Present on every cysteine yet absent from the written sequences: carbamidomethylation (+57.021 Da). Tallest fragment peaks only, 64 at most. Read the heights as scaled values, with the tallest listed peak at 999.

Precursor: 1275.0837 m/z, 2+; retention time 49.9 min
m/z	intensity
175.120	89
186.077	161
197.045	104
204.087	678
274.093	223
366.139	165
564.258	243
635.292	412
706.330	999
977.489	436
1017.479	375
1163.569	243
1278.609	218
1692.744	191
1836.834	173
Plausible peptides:
1) GELTDPTGSGLDQDWSAIAATQCR, probability 0.90
Mods: only the fixed ones
Mass error: +1.1 ppm
Bonds covered: 8 of 23
Precursor neutral mass: 2548.153 Da
Identified fragments: y6+ (706.330), y9+ (977.489), y5+ (635.292), y19++ (1017.479), y10+ (1163.569), y4+ (564.258), y11+ (1278.609), y1+ (175.120)

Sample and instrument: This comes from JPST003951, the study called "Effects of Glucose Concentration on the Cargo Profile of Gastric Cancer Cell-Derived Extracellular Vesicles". Organism of origin: Mus musculus. Recorded for this sample: strain: GAN-KP gastric cancer cells; material: extracellular vesicles from conditioned medium. Digestion was done with trypsin. The peptides were measured on Q Exactive.